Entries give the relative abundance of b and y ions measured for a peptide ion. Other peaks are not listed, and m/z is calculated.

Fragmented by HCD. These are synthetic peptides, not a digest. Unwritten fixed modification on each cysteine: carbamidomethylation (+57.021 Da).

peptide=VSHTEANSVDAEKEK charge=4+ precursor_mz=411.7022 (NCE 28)
719.357  1000 y6+
515.578  550 y14+++
510.254  300 y9++
604.330  260 y5+
453.232  240 y8++
360.182  230 y6++
533.293  160 y4+
302.669  140 y5++
404.250  130 y3+
409.716  120 y7++
625.294  120 b6+
187.108  110 b2+
554.257  110 b5+
818.425  110 y7+
660.818  100 y12++
407.198  90 y11+++
147.113  70 y1+
277.632  70 b5++
739.337  70 b7+
276.155  60 y2+
413.688  60 b8++
905.457  60 y8+
324.167  50 b3+
545.772  50 y10++
370.172  40 b7++
425.214  40 b4+
313.151  30 b6++
826.369  30 b8+
302.491  20 y8+++
486.567  20 y13+++
610.294  20 y11++
202.629  10 y3++

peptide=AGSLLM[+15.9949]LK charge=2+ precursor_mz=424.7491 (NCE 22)
520.316  1000 y4+
720.432  410 y6+
777.454  320 y7+
633.400  310 y5+
407.232  270 y3+
589.301  260 b6+
129.066  250 b2+
360.720  210 y6++
216.098  170 b3+
260.197  110 y2+
147.113  90 y1+
389.231  80 y7++
317.204  60 y5++
329.182  60 b4+
702.385  50 b7+
442.266  30 b5+

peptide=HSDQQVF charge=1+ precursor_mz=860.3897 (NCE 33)
596.242  1000 b5+
695.311  640 b6+
225.098  630 b2+
468.184  500 b4+
340.125  420 b3+
166.086  40 y1+

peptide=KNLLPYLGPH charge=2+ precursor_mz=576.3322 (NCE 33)
683.351  1000 y6+
310.151  510 y3+
253.130  410 y2+
423.235  280 y4+
156.077  260 y1+
469.313  200 b4+
356.229  170 b3+
796.435  150 y7+
243.145  120 b2+
1023.562  110 y9+
909.519  90 y8+
586.298  80 y5+
899.535  40 b8+
729.429  30 b6+
342.179  20 y6++
842.513  20 b7+
566.366  10 b5+

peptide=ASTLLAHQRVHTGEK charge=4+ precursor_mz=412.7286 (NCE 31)
638.349  1000 y11++
581.807  810 y10++
546.289  370 y9++
694.891  360 y12++
463.597  220 y12+++
147.113  190 y1+
159.076  190 b2+
425.902  170 y11+++
434.225  140 y4+
388.207  110 y10+++
333.177  100 y3+
477.759  100 y8++
364.528  70 y9+++
497.279  70 y13+++
571.283  60 y5+
954.512  50 y8+
276.155  20 y2+
413.730  20 y7++
686.876  20 b13++
745.415  20 y13++

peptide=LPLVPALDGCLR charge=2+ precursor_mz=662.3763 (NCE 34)
901.456  1000 y8+
211.144  370 b2+
324.228  240 b3+
505.255  170 y4+
423.297  90 b4+
1000.524  90 y9+
451.232  80 y8++
1113.609  80 y10+
804.403  50 y7+
175.119  40 y1+
620.282  40 y5+
733.366  40 y6+
500.766  10 y9++
1210.661  10 y11+

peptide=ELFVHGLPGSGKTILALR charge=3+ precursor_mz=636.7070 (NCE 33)
556.843  1000 y11++
686.456  970 y6+
710.425  660 y14++
1112.679  620 y11+
243.134  540 b2+
390.202  520 b3+
472.324  470 y4+
585.408  400 y5+
641.896  340 y13++
175.119  310 y1+
796.435  260 b7+
759.959  180 y15++
359.240  160 y3+
683.351  150 b6+
1015.626  140 y10+
626.330  130 b5+
613.385  110 y12++
833.494  110 y16++
1282.784  100 y13+
288.203  50 y2+
479.806  50 y9++
814.551  50 y7+
871.572  50 y8+
407.779  30 y7++
508.317  30 y10++

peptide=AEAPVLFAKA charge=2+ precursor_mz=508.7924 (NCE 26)
201.087  1000 b2+
745.461  970 y7+
373.234  710 y7++
816.498  670 y8+
408.753  360 y8++
272.124  290 b3+
549.340  190 y5+
436.255  140 y4+
648.408  120 y6+
218.150  60 y2+
289.187  60 y3+
945.540  30 y9+
468.245  20 b5+
581.329  20 b6+
799.435  20 b8+
927.530  20 b9+
369.177  10 b4+

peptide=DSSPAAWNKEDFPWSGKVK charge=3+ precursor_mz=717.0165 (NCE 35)
801.462  1000 y7+
401.235  730 y7++
518.330  660 y5+
704.409  440 y6+
930.476  410 y16++
203.066  290 b2+
846.431  260 y14++
431.298  240 y4+
147.113  230 y1+
948.530  230 y8+
246.181  200 y2+
881.949  190 y15++
717.872  180 y12++
1192.600  160 y10+
810.912  140 y13++
1063.557  130 y9+
474.769  90 y8++
374.276  80 y3+
660.851  80 y11++
973.992  70 y17++
1201.512  70 b11+
1320.695  60 y11+
458.188  50 b5+
529.225  50 b6+
715.305  50 b7+
290.098  30 b3+
387.151  30 b4+
1434.738  30 y12+
1086.485  20 b10+
1348.580  20 b12+

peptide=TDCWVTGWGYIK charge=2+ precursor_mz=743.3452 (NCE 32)
824.430  1000 y7+
923.499  740 y8+
377.113  490 b3+
723.382  400 y6+
1109.578  340 y9+
480.282  280 y4+
217.082  170 b2+
147.113  130 y1+
260.197  130 y2+
666.361  120 y5+
1269.609  100 y10+
423.260  90 y3+
563.192  90 b4+
635.308  40 y10++
662.260  40 b5+
763.308  10 b6+
1384.635  10 y11+

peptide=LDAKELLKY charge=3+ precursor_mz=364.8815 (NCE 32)
310.176  1000 y2+
557.293  920 b5+
182.081  780 y1+
670.377  410 b6+
423.260  260 y3+
665.387  240 y5+
397.245  200 y6++
428.250  170 b4+
432.763  160 y7++
229.118  150 b2+
536.344  140 y4+
793.482  120 y6+
490.277  100 y8++
300.155  40 b3+